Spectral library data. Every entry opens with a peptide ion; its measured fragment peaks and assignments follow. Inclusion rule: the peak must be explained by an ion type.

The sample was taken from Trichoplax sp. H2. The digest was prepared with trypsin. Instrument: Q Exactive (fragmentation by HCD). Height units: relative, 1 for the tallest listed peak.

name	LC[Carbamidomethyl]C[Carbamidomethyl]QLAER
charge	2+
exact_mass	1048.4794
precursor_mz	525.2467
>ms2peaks
86.097:1.000 imm(L/I),776.374:0.533 y6,175.119:0.395 y1,468.710:0.232 y7^2+,375.199:0.216 y3,274.120:0.161 b2,101.071:0.160 imm(Q),616.337:0.150 y5,84.045:0.135 imm(E-18),488.281:0.081 y4,
304.161:0.075 y2,133.043:0.071 imm(C(cam)),246.126:0.069 a2,102.055:0.057 imm(E),936.400:0.044 y7,112.087:0.043 imm(R-17),321.068:0.042 internal-C[Carbamidomethyl]C[Carbamidomethyl],289.095:0.037 internal-C[Carbamidomethyl]Q
How sure: 0.99

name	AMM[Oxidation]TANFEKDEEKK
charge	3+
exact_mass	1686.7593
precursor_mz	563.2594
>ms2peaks
129.102:1.000 y1-18,175.090:0.672 a2,743.347:0.318 y12^2+,669.827:0.262 y11^2+,203.084:0.249 b2,147.112:0.228 y1,130.086:0.196 y1-17,120.080:0.196 imm(F),711.348:0.177 y12-64^2+,275.207:0.164 y2,
776.411:0.087 y6,619.304:0.073 y10^2+,533.290:0.065 y4
How sure: 0.99